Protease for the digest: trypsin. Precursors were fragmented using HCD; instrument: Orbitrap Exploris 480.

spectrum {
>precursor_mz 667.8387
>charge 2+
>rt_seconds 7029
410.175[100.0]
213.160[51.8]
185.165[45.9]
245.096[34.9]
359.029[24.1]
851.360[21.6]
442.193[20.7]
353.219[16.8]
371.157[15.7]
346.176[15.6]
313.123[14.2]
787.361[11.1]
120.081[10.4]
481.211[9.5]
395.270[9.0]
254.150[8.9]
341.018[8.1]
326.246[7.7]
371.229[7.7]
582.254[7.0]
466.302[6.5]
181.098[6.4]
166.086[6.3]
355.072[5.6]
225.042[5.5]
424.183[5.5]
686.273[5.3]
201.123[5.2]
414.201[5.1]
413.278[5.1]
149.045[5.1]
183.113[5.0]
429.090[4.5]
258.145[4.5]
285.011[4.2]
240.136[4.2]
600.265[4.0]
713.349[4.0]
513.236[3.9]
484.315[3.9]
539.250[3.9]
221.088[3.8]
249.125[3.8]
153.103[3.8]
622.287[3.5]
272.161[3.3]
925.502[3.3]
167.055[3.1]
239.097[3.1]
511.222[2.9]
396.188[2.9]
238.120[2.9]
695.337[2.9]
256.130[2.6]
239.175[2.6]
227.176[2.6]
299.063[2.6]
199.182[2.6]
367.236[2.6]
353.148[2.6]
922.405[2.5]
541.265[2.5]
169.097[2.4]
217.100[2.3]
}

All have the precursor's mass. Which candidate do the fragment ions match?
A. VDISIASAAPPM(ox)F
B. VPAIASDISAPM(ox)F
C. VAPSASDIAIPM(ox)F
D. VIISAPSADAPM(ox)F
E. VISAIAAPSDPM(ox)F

(D)
b and y ions that find a matching peak: 4 for A, 5 for B, 4 for C, 11 for D and 8 for E.

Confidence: near certain
Assigned peaks:
immonium F: 120.081
y1: 166.086
internal AP: 169.097
internal IS-H2O: 183.113
a2: 185.165
internal II-CO: 199.182
internal IS: 201.123
b2: 213.160
internal PM(ox)-CO: 217.100
internal II: 227.176
internal SAP-H2O: 238.120
internal PM(ox): 245.096
y2-CH4SO: 249.125
internal ISA-H2O: 254.150
internal SAP: 256.130
internal ISA: 272.161
y2: 313.123
b3: 326.246
y3-CH4SO: 346.176
internal PSAD: 371.157
b4-H2O: 395.270
y3: 410.175
b4: 413.278
internal PSADA: 442.193
b5-H2O: 466.302
y4: 481.211
b5: 484.315
internal PSADAP: 539.250
y8-CH4SO: 787.361
y8: 851.360
y9: 922.405
b10: 925.502